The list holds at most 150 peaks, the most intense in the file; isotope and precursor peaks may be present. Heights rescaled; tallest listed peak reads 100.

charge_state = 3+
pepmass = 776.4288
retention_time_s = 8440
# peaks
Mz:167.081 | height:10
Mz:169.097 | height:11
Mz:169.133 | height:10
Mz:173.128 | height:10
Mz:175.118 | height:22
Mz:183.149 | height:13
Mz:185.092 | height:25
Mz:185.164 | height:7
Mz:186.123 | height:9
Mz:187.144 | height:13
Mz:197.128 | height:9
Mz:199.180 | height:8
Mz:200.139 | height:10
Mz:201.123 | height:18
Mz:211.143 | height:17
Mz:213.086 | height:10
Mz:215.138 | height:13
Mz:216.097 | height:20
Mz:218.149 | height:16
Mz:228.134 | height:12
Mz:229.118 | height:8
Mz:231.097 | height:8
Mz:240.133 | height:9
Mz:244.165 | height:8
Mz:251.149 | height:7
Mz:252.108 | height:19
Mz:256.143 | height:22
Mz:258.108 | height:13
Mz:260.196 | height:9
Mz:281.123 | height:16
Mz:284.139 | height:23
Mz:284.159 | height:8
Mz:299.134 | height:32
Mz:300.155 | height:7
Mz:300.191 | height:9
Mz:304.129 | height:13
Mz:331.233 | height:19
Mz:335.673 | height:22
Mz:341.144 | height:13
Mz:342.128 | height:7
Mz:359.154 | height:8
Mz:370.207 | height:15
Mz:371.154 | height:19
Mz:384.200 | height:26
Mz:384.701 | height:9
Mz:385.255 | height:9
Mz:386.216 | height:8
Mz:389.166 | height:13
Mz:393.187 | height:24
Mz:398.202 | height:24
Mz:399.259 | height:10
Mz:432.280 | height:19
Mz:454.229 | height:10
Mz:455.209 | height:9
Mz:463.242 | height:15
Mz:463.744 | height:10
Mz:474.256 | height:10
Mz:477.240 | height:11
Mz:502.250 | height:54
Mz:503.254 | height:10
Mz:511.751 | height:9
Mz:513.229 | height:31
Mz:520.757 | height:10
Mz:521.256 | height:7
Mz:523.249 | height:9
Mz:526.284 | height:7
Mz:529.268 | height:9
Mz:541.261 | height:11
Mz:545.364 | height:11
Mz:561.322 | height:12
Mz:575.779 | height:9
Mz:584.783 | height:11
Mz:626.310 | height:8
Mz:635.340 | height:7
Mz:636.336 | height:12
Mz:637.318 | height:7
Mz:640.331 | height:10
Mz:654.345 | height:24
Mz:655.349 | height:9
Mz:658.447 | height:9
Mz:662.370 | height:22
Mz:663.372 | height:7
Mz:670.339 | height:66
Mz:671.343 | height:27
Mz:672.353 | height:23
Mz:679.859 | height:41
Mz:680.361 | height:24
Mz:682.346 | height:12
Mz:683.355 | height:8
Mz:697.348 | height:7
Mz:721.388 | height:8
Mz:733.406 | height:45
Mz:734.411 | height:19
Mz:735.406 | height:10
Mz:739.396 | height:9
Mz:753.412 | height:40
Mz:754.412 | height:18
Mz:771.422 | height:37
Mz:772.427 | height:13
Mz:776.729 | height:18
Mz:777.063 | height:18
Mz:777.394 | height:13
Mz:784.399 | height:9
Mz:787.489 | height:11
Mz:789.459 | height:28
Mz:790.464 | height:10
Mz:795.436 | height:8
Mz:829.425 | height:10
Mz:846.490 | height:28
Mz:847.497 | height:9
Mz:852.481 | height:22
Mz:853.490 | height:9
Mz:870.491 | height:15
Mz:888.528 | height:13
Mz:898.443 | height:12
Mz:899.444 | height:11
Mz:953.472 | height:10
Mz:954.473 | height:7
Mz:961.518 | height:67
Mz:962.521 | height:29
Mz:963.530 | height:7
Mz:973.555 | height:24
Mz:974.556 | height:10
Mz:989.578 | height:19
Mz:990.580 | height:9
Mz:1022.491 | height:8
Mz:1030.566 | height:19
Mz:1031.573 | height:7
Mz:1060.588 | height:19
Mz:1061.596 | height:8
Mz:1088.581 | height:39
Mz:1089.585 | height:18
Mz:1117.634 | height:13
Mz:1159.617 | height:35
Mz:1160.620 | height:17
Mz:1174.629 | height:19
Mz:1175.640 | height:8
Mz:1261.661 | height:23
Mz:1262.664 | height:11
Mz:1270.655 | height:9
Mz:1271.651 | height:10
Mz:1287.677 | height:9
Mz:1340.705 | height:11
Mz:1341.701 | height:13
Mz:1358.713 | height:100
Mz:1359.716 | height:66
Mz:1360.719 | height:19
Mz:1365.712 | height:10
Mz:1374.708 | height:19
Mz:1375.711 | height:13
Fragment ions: 1358.713 [y(13)]; 961.518 [y(9)]; 1359.716 [y(13) iso1]; 733.406 [y(7)]; 679.859 [y(13)++]; 753.412 [b(7)-H2O]; 771.422 [b(7)]; 299.134 [int(PSN)]; 513.229 [int(PSNVD)]; 962.521 [y(9) iso1]; 846.490 [y(8)]; 398.202 [int(VPSN)]; 654.345 [b(6)-H2O]; 680.361 [y(13)++ iso1]; 1261.661 [y(12)]; 662.370 [y(6)]; 852.481 [b(8)-H2O]; 1174.629 [y(11)]; 1360.719 [y(13) iso2]; 734.411 [y(7) iso1]; 331.233 [y(3)]; 1060.588 [y(10)]; 754.412 [b(7)-H2O iso1]; 281.123 [int(PSN-H2O)]; 870.491 [b(8)]; 1341.701 [y(13)-H2O iso1]; 772.427 [b(7) iso1]; 341.144 [b(3)-H2O]; 258.108 [b(2)]; 561.322 [y(5)]; 1262.664 [y(12) iso1]; 1340.705 [y(13)-H2O]; 541.261 [b(5)-H2O]; 454.229 [b(4)-H2O]; 399.259 [int(SLVV)]; 847.497 [y(8) iso1]; 655.349 [b(6)-H2O iso1]; 853.490 [b(8)-H2O iso1]; 260.196 [y(2)]; 300.191 [int(SLV)]; 455.209 [b(4)-NH3]; 1061.596 [y(10) iso1]; 626.310 [int(PSNVDI)]; 1175.640 [y(11) iso1]; 359.154 [b(3)]; 284.159 [int(VPS)]; 300.155 [int(DIA)]; 963.530 [y(9) iso2]; 342.128 [b(3)-NH3]; 663.372 [y(6) iso1]
Suggested sequence: QETISLVVVPSNVDIATTEALK
Est. probability: 0.98
Monoisotopic mass: 2326.2632 Da; Precursor error: +0.6 ppm; Explained intensity: 42%; Bond coverage: 15 of 21; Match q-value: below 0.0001; Neutral mass: 2326.265 Da
Another precursor seems to contribute: HNHLPAPWSQADGEELLTLAK, 3+, precursor 776.40. Ions: 218.149 [y(2)]; 252.108 [b(2)]; 389.166 [b(3)]; 432.280 [y(4)]; 502.250 [b(4)]; 545.364 [y(5)]; 658.447 [y(6)]; 670.339 [b(6)]; 787.489 [y(7)]; 953.472 [b(8)]; 973.555 [y(9)]; 1088.581 [y(10)]; 1159.617 [y(11)]; 1287.677 [y(12)]; 1374.708 [y(13)]

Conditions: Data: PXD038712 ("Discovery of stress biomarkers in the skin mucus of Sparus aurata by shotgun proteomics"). Sample source (organism): Sparus aurata. Conditions of this sample: material: skin mucus; treatment: hypoxia. Proteins were digested with trypsin. MS used: Q Exactive.